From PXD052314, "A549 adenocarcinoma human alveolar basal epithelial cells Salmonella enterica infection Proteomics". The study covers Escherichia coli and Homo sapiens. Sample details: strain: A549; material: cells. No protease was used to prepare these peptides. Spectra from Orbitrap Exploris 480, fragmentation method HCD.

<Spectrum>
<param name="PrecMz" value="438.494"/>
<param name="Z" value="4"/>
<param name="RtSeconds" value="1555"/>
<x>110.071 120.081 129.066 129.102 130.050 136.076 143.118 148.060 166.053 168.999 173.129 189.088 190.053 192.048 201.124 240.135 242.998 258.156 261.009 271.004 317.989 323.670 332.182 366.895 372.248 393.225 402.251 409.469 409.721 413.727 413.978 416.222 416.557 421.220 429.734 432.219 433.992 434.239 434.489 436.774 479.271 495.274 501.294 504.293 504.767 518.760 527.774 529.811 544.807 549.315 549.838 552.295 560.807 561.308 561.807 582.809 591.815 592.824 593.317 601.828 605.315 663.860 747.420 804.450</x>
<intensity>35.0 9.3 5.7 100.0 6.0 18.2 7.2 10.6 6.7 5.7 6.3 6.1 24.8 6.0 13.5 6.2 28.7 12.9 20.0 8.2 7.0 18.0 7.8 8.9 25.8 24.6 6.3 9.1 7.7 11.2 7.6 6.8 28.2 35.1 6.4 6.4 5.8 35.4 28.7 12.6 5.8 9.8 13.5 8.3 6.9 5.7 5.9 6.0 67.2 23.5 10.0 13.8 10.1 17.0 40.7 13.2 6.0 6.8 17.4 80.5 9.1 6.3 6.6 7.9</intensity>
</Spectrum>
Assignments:
372.248  y6²⁺
436.774  y7²⁺
501.294  y8²⁺
544.807  y9²⁺
601.828  y10²⁺
258.156  b2
421.220  b3
549.315  b4
332.182  b5²⁺
592.824  y10-H2O²⁺
593.317  y10-NH3²⁺
323.670  b5-NH3²⁺
393.225  a3
433.992  p-H2O⁴⁺
434.239  p-NH3⁴⁺
136.076  imm(Y)
434.489  p-NH3⁴⁺+i
Assignment: RTYKNSEELRSRIV (confidence 99%)
Modifications: none; Theoretical neutral mass: 1749.9486 Da; Source protein: Proteasome inhibitor PI31 subunit (PSMF1, Q92530); Stretches of unproven order: R1-T2, L9-V14